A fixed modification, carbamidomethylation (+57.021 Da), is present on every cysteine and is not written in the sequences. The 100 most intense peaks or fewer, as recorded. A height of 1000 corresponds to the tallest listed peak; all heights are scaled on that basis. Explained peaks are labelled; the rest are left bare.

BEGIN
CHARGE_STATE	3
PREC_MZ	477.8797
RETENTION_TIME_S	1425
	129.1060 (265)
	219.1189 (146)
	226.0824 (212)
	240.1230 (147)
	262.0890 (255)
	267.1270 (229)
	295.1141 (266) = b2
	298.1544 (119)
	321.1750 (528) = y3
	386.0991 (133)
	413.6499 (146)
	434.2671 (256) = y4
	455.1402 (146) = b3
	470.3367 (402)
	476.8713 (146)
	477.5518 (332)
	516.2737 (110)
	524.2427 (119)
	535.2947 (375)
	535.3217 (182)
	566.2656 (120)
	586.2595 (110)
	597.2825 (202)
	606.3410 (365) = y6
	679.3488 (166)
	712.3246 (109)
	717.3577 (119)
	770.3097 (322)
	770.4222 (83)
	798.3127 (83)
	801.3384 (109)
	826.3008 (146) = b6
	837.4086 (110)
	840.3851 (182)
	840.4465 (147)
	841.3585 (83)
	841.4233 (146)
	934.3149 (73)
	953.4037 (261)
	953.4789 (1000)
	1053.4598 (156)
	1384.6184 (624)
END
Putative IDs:
1. YMCENQATISSK (high)
Chemical formula: C58H94N16O22S2
Calculated mass: 1430.6170 Da
Precursor error: +0.2 ppm
Bonds covered: 5 of 11
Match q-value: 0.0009
Source protein: Albumin (Alb, P07724)
Precursor neutral mass: 1430.617 Da

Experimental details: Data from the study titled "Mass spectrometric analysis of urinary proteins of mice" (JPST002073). The sample analysed here came from Mus musculus. Protease: trypsin. Spectra from TripleTOF 5600.